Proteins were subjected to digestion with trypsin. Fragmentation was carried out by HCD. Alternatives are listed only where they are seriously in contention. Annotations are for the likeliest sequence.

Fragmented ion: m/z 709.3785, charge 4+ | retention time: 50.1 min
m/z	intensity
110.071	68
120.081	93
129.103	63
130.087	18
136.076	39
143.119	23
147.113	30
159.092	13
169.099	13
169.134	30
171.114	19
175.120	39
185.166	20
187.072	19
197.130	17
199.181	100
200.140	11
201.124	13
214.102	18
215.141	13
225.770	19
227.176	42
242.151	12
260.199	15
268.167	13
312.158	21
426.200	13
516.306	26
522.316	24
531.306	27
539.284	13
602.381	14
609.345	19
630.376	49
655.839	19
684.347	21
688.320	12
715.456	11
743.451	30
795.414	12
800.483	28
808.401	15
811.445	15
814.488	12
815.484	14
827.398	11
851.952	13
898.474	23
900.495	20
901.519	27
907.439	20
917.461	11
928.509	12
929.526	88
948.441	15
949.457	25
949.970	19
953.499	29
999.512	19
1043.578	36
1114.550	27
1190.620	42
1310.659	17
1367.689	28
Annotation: 120.08 imm. F, 929.53 b8, 110.07 imm. H, 630.38 b5, 175.12 y1, 169.13 int. PV-CO, 743.45 b6, 953.50 y18 2+, 800.48 b7, 1367.69 y13, 1114.55 y10, 531.31 b4, 522.32 y4, 143.12 int. LG-CO, 898.47 y8, 312.16 int. PVD, 684.35 y13 2+, 171.11 int. LG, 655.84 y12 2+, 187.07 int. GE, 609.35 y5, 999.51 y9, 1310.66 y12, 197.13 int. PV, 811.45 y7, 602.38 a5, 851.95 b16-H2O 2+, 426.20 int. PVDN, 268.17 int. LGP, 539.28 int. PVDNL
Top candidate: RIFNVLGEPVDNLGPVDTSTTSPIHR, probability 0.99
Modifications: none; Elemental formula: C124H200N36O40; Calculated monoisotopic mass: 2833.4723 Da; Precursor neutral mass: 2833.485 Da; Order not shown by the fragments: R1-N4, P9-L13, P15-V16, P23-H25